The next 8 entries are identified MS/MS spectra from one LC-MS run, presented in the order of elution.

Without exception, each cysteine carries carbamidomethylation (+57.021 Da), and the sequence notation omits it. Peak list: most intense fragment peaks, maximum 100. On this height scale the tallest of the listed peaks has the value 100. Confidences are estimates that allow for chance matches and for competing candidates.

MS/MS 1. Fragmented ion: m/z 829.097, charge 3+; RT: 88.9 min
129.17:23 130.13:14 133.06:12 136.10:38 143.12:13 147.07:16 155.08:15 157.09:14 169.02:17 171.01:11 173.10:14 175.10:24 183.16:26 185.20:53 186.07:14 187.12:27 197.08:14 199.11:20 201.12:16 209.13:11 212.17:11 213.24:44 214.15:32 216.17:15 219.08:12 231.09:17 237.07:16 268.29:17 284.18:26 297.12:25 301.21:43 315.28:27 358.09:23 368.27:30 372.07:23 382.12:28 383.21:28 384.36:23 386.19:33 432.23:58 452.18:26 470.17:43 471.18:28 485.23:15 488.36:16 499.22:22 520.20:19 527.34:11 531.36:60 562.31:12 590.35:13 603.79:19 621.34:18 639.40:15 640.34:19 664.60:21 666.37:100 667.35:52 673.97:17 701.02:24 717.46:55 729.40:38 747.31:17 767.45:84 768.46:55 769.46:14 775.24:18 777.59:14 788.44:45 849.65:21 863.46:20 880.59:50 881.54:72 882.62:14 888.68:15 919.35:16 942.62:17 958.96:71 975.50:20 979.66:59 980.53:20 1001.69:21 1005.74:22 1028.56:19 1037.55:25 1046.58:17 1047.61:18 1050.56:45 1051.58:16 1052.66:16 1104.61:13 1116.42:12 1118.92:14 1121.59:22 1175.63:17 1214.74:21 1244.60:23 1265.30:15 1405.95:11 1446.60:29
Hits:
- AGAGEITEVFACGTAAVITPVSHVK (confidence 0.99)
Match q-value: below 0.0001
Marked peaks: 129.17 [b2 or y1-H2O] | 147.07 [y1] | 383.21 [y3] | 386.19 [b5] | 470.17 [y4] | 499.22 [b6] | 603.79 [b12 2+] | 640.34 [y13 2+] | 666.37 [y6] | 667.35 [y6 M+1] | 673.97 [b14-H2O 2+] | 701.02 [y20 3+] | 729.40 [b8] | 767.45 [y7] | 863.46 [y8-NH3] | 880.59 [y8] | 958.96 [b20 2+] | 975.50 [b10] | 979.66 [y9] | 980.53 [y9 M+1] | 1028.56 [b11-H2O] | 1046.58 [b11] | 1050.56 [y10 or y20 2+] | 1104.61 [y11-NH3] | 1121.59 [y11]

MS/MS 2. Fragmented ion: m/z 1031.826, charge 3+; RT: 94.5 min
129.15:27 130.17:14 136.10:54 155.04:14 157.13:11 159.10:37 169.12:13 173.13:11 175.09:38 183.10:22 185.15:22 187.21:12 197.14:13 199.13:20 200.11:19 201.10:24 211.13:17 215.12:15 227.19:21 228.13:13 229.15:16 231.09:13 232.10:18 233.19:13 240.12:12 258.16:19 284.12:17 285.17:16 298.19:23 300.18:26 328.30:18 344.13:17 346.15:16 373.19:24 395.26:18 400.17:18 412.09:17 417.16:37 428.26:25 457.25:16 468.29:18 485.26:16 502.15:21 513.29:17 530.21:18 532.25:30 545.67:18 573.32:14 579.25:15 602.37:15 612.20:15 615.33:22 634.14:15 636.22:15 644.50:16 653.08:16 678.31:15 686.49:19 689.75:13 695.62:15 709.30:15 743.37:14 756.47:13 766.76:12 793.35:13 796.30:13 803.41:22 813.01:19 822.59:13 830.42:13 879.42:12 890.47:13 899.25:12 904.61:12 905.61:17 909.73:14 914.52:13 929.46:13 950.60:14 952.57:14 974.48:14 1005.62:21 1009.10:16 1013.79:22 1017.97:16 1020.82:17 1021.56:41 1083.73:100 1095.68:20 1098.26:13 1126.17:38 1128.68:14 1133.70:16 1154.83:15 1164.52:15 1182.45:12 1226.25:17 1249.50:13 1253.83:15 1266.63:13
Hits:
- WDDLIAEPLPSDQALYCTTTATVHYGR (confidence 0.99)
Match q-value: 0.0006
Marked peaks: 136.10 [imm(Y)] | 157.13 [y1-H2O] | 159.10 [imm(W)] | 175.09 [y1] | 215.12 [y2-NH3] | 232.10 [y2] | 284.12 [b2-H2O] | 395.26 [y3] | 417.16 [b3] | 530.21 [b4] | 532.25 [y4] | 615.33 [a5] | 803.41 [y7] | 904.61 [y8] | 914.52 [b16 2+] | 1005.62 [y9] | 1095.68 [b19 2+] | 1126.17 [y20 2+] | 1226.25 [y22 2+] | 1266.63 [y11]

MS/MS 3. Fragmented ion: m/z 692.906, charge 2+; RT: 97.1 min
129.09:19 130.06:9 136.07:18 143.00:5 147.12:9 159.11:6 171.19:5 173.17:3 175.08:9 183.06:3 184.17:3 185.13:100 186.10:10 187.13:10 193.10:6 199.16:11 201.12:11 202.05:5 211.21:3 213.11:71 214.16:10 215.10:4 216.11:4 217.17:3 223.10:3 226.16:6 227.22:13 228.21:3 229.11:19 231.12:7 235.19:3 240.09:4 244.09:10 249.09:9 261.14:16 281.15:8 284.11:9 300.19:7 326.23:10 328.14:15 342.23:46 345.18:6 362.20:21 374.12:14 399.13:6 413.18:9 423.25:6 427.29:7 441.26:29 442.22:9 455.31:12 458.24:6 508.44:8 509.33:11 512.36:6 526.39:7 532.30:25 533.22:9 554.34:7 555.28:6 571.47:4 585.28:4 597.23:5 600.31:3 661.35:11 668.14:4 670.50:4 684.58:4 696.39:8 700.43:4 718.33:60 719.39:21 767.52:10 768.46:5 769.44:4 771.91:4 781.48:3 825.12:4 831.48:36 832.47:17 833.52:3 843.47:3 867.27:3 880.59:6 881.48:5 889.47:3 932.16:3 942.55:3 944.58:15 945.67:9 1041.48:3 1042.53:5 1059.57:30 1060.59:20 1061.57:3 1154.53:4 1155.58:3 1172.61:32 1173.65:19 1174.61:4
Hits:
- VLLDLLGEGLTNK (confidence 0.99)
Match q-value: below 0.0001
Marked peaks: 129.09 [y1-H2O] | 147.12 [y1] | 185.13 [a2] | 213.11 [b2] | 244.09 [y2-NH3] | 261.14 [y2] | 326.23 [b3] | 345.18 [y3-NH3] | 362.20 [y3] | 413.18 [a4] | 423.25 [b4-H2O] | 441.26 [b4] | 442.22 [b4 M+1] | 458.24 [y4-NH3] | 526.39 [a5] | 532.30 [y5] | 533.22 [y5 M+1] | 554.34 [b5] | 661.35 [y6] | 700.43 [y7-H2O] | 718.33 [y7] | 719.39 [y7 M+1] | 831.48 [y8] | 832.47 [y8 M+1] | 944.58 [y9] | 945.67 [y9 M+1] | 1041.48 [y10-H2O] | 1042.53 [y10-NH3] | 1059.57 [y10] | 1060.59 [y10 M+1] | 1172.61 [y11] | 1173.65 [y11 M+1]

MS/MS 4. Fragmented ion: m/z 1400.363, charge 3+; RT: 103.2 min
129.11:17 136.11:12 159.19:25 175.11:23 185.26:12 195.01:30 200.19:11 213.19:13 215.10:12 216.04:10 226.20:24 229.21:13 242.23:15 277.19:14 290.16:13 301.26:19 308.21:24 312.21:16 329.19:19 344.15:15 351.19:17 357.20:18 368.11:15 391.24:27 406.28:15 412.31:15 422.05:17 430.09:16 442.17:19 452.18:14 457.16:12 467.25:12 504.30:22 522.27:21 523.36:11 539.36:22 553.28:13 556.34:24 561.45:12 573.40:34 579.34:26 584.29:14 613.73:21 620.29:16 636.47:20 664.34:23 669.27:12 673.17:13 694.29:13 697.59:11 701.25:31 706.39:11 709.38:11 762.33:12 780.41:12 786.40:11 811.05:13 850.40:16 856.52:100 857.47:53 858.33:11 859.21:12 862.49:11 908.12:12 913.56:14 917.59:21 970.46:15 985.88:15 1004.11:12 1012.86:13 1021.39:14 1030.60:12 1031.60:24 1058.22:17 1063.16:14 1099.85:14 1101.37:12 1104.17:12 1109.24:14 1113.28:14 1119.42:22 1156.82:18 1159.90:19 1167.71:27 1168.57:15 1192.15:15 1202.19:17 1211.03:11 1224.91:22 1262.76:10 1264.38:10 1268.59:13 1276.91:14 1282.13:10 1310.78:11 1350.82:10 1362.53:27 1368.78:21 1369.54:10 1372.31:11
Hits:
- HGLTLGGPIAIEIGNTEWPKWESVM(ox)SPDPVDPADLDVAR (confidence 0.90)
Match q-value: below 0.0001
Marked peaks: 159.19 [imm(W)] | 175.11 [y1] | 229.21 [y2-NH3] | 290.16 [b3-H2O or b6 2+] | 308.21 [b3] | 391.24 [b4-H2O] | 504.30 [b5-H2O] | 522.27 [b5] | 556.34 [y5-NH3] | 573.40 [y5] | 579.34 [b6] | 636.47 [b7] | 856.52 [y8] | 857.47 [y8 M+1] | 917.59 [b10] | 1030.60 [b11] | 1058.22 [y19 2+] | 1167.71 [y11] | 1168.57 [y11 M+1]

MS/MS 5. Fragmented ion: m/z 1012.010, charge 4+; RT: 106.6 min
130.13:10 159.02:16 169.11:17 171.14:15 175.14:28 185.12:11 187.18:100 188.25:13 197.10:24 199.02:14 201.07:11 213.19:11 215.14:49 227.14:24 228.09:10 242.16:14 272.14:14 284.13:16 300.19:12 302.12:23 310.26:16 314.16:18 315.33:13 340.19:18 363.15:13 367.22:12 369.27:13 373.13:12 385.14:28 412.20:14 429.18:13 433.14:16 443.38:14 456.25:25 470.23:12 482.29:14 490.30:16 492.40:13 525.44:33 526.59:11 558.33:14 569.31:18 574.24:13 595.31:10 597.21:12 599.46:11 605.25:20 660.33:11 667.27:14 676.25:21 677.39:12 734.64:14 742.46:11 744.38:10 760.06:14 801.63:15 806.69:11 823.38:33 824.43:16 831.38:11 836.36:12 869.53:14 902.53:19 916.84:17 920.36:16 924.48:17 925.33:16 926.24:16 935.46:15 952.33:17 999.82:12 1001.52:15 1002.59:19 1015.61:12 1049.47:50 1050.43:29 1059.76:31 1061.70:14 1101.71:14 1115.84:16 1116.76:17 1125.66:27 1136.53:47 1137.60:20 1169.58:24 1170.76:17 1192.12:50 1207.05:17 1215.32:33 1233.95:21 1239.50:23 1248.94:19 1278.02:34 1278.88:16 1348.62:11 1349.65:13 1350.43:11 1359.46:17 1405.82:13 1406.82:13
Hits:
- DVSTAWQLDAYRFEIPVIAHPTDALVSPEFAIEMGR (confidence 0.99)
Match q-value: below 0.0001
Marked peaks: 159.02 [imm(W)] | 175.14 [y1] | 187.18 [a2] | 197.10 [b2-H2O] | 215.14 [b2] | 284.13 [b3-H2O] | 302.12 [b3] | 363.15 [y3] | 385.14 [b4-H2O] | 412.20 [y7 2+] | 525.44 [y9 2+] | 605.25 [y5] | 660.33 [b6] | 676.25 [y6] | 677.39 [y6 M+1] | 823.38 [y7] | 824.43 [y7 M+1] | 935.46 [y8-NH3 or y17 2+] | 952.33 [y8] | 1049.47 [y9] | 1050.43 [y9 M+1] | 1125.66 [y21 2+] | 1136.53 [y10] | 1137.60 [y10 M+1] | 1215.32 [y32 3+] | 1278.02 [y34 3+] | 1348.62 [y12] | 1349.65 [b24 2+] | 1405.82 [b25 2+]

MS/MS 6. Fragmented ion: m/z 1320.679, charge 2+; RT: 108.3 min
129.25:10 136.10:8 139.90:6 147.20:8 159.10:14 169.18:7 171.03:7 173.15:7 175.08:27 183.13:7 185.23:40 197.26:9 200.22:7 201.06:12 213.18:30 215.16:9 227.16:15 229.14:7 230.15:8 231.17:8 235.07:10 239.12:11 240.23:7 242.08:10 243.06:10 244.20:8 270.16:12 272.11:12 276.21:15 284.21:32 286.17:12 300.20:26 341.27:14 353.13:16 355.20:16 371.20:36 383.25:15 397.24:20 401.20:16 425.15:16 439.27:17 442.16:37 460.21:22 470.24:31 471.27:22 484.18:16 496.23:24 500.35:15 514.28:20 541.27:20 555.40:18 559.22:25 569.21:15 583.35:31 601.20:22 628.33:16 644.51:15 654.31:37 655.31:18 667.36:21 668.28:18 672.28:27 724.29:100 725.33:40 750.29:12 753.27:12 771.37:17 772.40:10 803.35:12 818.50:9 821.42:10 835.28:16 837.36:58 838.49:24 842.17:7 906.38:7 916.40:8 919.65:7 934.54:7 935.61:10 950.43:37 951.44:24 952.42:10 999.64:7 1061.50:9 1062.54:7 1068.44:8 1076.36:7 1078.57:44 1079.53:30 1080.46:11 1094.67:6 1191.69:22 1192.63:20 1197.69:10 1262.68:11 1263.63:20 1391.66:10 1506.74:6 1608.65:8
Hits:
- LVASETAVYVTDEAIQILGGNGYTR (confidence 0.99)
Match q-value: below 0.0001
Marked peaks: 136.10 [imm(Y)] | 175.08 [y1] | 185.23 [a2] | 213.18 [b2] | 276.21 [y2] | 284.21 [b3] | 353.13 [b4-H2O] | 371.20 [b4] | 439.27 [y3] | 496.23 [y4] | 500.35 [b5] | 583.35 [b6-H2O] | 601.20 [b6] | 654.31 [b7-H2O] | 655.31 [b7-H2O M+1] | 667.36 [y6] | 672.28 [b7] | 724.29 [y7] | 725.33 [y7 M+1] | 771.37 [b8] | 772.40 [b8 M+1] | 837.36 [y8] | 838.49 [y8 M+1] | 906.38 [a9] | 916.40 [b9-H2O] | 934.54 [b9] | 935.61 [y17 2+] | 950.43 [y9] | 951.44 [y9 M+1] | 1061.50 [y10-NH3] | 1062.54 [y10-NH3 M+1] | 1078.57 [y10] | 1079.53 [y10 M+1] | 1191.69 [y11] | 1192.63 [y11 M+1] | 1262.68 [y12] | 1391.66 [y13] | 1506.74 [y14]

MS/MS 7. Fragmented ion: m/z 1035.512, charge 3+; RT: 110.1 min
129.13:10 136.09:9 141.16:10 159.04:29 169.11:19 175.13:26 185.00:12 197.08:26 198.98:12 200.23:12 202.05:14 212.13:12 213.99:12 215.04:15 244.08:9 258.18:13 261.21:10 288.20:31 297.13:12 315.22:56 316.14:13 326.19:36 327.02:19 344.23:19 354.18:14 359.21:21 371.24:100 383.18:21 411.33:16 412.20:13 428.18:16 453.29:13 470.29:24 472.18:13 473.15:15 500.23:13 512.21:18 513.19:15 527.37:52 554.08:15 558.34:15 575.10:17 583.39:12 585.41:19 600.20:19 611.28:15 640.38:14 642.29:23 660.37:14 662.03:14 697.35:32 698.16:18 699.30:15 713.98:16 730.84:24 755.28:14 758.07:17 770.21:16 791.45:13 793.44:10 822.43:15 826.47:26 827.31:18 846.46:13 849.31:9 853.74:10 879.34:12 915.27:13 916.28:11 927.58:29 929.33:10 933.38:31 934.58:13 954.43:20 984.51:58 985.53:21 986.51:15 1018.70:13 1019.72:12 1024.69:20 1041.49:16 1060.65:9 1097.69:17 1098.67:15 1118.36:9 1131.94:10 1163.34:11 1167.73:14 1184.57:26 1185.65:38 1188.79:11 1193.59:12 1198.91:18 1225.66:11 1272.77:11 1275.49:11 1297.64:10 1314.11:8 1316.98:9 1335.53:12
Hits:
- AADTGDDWTPTGFPVEFLSLGTEGIGVPVR (confidence 0.99)
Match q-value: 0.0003
Marked peaks: 159.04 [imm(W)] | 175.13 [y1] | 258.18 [b3] | 354.18 [y3-NH3] | 359.21 [b4] | 371.24 [y3] | 453.29 [y4-NH3] | 470.29 [y4] | 527.37 [y5] | 640.38 [y6] | 697.35 [y7] | 698.16 [y7 M+1] | 826.47 [y8] | 927.58 [y9] | 933.38 [b9] | 984.51 [y10] | 985.53 [y10 M+1] | 1097.69 [y11] | 1098.67 [y11 M+1] | 1184.57 [y12] | 1297.64 [y13] | 1335.53 [b13]

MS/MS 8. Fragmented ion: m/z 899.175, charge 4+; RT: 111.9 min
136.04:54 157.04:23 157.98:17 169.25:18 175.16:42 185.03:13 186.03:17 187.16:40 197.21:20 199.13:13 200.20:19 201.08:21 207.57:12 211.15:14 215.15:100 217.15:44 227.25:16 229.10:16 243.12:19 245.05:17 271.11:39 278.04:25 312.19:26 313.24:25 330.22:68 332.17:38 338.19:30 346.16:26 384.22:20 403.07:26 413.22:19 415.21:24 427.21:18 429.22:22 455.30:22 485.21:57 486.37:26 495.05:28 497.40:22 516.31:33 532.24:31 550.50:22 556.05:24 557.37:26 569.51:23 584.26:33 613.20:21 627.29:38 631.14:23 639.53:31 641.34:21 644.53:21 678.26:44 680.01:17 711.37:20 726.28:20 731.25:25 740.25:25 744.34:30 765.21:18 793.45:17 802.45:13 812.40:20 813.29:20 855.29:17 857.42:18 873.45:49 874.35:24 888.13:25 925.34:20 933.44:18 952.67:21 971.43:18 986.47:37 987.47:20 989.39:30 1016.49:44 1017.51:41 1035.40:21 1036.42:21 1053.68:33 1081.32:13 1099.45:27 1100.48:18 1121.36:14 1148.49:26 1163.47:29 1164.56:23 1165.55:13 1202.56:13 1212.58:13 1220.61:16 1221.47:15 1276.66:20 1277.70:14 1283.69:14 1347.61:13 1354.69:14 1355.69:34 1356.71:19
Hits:
- EISEDALDILSEEAYNAALGAAAIM(ox)GM(ox)NNVFYR (confidence 0.90)
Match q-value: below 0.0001
Marked peaks: 136.04 [imm(Y)] | 175.16 [y1] | 215.15 [a2] | 243.12 [b2] | 312.19 [b3-H2O] | 330.22 [b3] | 338.19 [y2] | 485.21 [y3] | 584.26 [y4] | 627.29 [b6-H2O] | 812.40 [y6] | 873.45 [b8] | 874.35 [b8 M+1] | 986.47 [b9] | 987.47 [b9 M+1] | 1016.49 [y8] | 1163.47 [y9] | 1164.56 [y9 M+1] | 1276.66 [y10] | 1277.70 [y10 M+1] | 1347.61 [y11]

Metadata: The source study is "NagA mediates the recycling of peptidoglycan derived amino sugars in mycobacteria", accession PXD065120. Biological source: Mycolicibacterium smegmatis. Recorded for this sample: material: whole cells; medium: Middlebrook 7H9; time: mid-exponential phase (OD600 0.8); genotype: nagA deletion mutant. Digestion: trypsin. Recorded on Orbitrap Fusion. Fragment tolerance: 0.5 m/z.